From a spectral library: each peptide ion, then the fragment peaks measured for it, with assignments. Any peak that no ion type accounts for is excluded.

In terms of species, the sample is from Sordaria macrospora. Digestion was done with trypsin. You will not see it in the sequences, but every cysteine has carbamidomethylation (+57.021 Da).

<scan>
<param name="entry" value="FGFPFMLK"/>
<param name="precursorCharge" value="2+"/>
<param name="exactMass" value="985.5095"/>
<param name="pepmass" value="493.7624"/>
<mz_values>70.0640 86.0966 120.0807 129.1020 130.0864 147.1126 177.1020 205.0968 217.1341 245.1283 260.1974 302.1497 318.1826 376.1685 391.2372 392.1984 449.2208 489.2529 538.3074 635.3568 782.4270 839.4483</mz_values>
<intensity_values>383 277 10000 259 184 485 750 1409 495 1356 444 101 266 1595 654 131 138 321 431 2788 545 853</intensity_values>
<ann>"imm P" "imm L/I" "imm F" "y1-H2O" "y1-NH3" "y1" "a2" "b2" "int FP-CO" "int FP" "y2" "int GFP" "y5(2+)" "int PFM" "y3" "int FPF" "b4" "int PFML" "y4" "y5" "y6" "y7"</ann>
</scan>
Est. probability: 99%

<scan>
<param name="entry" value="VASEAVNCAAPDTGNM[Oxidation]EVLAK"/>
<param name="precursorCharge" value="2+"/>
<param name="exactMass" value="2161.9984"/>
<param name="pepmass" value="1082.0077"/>
<mz_values>171.1125 217.0825 218.1505 258.1455 270.1085 275.0808 288.1193 331.2330 346.1161 359.1545 369.1774 387.1868 417.1548 430.2294 430.2989 440.2133 458.2231 539.2828 557.2937 559.3405 654.3008 831.3555 877.4338 914.4929 955.4193 973.4264 978.4894 1093.5033 1126.5742 1172.5515 1190.5719 1197.6000 1244.5798 1261.6013 1332.6327 1492.6481 1493.6511 1542.7086 1606.7107</mz_values>
<intensity_values>312 224 508 253 236 231 1040 761 257 1161 545 556 453 603 238 972 1796 399 424 205 222 449 300 618 467 1162 1611 398 4143 364 10000 1130 201 2800 932 534 630 297 1449</intensity_values>
<ann>"b2" "int SE" "y2" "b3" "int ASE-H2O" "int NC" "int ASE" "y3" "int NCA" "int ASEA" "b4-H2O" "b4" "int NCAA" "a5" "y4" "b5-H2O" "b5" "b6-H2O" "b6" "y5" "b7-NH3" "b8" "y8" "y9-CH4SO" "b10-H2O" "b10" "y9" "y10" "y11-CH4SO" "y11-H2O" "y11" "y12-CH4SO" "y12-NH3" "y12" "y13" "y14" "y14 13C" "y15-CH4SO" "y15"</ann>
</scan>
Est. probability: 99%

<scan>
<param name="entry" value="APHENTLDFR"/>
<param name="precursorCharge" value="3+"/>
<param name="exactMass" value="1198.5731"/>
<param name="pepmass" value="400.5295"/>
<mz_values>84.0450 86.0967 110.0715 120.0808 141.1019 158.0928 175.1188 288.1440 305.1602 316.6429 322.1868 381.1500 437.2134 478.2059 549.2421 550.3003 622.2931 632.2766 650.2900</mz_values>
<intensity_values>756 8994 2482 854 307 460 1494 328 706 358 10000 362 5933 430 739 1040 583 1144 1448</intensity_values>
<ann>"imm E-H2O" "imm L/I" "imm H" "imm F" "a2" "y1-NH3" "y1" "b3-H2O" "y2-NH3" "b6-H2O(2+)" "y2" "int HEN" "y3" "int PHEN" "b5" "y4" "a6" "b6-H2O" "b6"</ann>
</scan>
Est. probability: 90%

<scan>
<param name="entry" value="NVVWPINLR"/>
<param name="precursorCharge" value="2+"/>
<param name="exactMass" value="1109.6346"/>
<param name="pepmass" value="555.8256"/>
<mz_values>86.0969 159.0918 175.1193 186.1238 214.1187 258.1600 285.1913 286.1551 288.2012 295.1752 296.1602 306.6959 313.1869 325.1872 385.2187 399.7320 402.2442 438.2697 499.2638 515.3302 595.3541 612.3831 781.4307 798.4624 897.5315</mz_values>
<intensity_values>391 751 690 8535 6968 659 230 822 107 272 331 525 3296 333 302 119 171 133 289 286 620 10000 561 7856 7075</intensity_values>
<ann>"imm L/I" "imm W" "y1" "a2" "b2" "int VW-CO" "a3" "int VW" "y2" "b3-H2O" "b3-NH3" "y5(2+)" "b3" "int PIN" "y3-NH3" "y6(2+)" "y3" "int PINL" "b4" "y4" "y5-NH3" "y5" "y6-NH3" "y6" "y7"</ann>
</scan>
Est. probability: 99%

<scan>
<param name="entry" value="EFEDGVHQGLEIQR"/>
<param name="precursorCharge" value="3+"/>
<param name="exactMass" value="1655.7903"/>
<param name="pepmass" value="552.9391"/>
<mz_values>175.1193 227.0665 237.1347 245.0757 249.1233 259.1080 266.1252 277.1174 284.0879 286.1505 294.1544 302.0982 303.1760 388.1483 409.1840 416.2620 422.2160 490.7677 527.2929 545.3040 568.8127 617.3182 617.8132 626.3252 658.3827 681.8444 690.8490 715.4093 825.4569 826.4404 843.4683 980.5309 981.4058</mz_values>
<intensity_values>2176 851 261 478 4097 3150 1206 593 252 763 849 670 1540 624 979 3088 270 3803 626 5076 1860 295 487 2366 816 2778 1302 10000 936 2169 8490 3086 859</intensity_values>
<ann>"y1" "int ED-H2O" "int VH" "int ED" "a2" "b2-H2O" "int HQ" "b2" "int EDG-H2O" "y2-NH3" "int GVH" "int EDG" "y2" "b3-H2O" "int DGVH" "y3" "int GVHQ" "y8(2+)" "y4-H2O" "y4" "y10(2+)" "y11-H2O(2+)" "y11-NH3(2+)" "y11(2+)" "y5" "y12-H2O(2+)" "y12(2+)" "y6" "y7-H2O" "y7-NH3" "y7" "y8" "b9-H2O"</ann>
</scan>
Est. probability: 99%